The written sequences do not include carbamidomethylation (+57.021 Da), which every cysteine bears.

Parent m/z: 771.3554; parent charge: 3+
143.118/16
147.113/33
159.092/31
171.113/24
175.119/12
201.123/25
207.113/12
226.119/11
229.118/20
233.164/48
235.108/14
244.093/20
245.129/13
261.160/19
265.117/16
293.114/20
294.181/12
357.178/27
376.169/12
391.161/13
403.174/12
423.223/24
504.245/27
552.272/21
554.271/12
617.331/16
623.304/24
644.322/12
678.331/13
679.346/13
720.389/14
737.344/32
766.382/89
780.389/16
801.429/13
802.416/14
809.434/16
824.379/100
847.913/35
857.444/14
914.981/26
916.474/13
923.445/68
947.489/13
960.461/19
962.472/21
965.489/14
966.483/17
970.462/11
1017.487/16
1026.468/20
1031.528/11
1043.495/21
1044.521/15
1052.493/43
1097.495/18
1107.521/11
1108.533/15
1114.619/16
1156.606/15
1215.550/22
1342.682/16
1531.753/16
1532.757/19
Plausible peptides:
- VAIDAFYMDAYEVSNAEFEK (confidence 0.99)
Molecular formula: C105H150N22O35S
Calculated monoisotopic mass: 2311.0355 Da
Precursor error: +3.8 ppm
From protein: Formylglycine-generating enzyme (SUMF1, Q0P5L5)
Position in protein: 119-138
Taxon: Bos taurus
Precursor neutral mass: 2311.044 Da
Ion assignments: 143.118 -> a2 | 147.113 -> y1 | 171.113 -> b2 | 423.223 -> y3 | 552.272 -> y4 | 617.331 -> b6 | 623.304 -> y5 | 737.344 -> y6 | 780.389 -> b7 | 824.379 -> y7 | 923.445 -> y8 | 1026.468 -> b9 | 1052.493 -> y9 | 1097.495 -> b10 | 1215.550 -> y10

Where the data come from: Origin (species): Bos taurus. The sample: material: testes parenchyma. Protein cleavage by trypsin. Spectra from Q Exactive, fragmentation method HCD.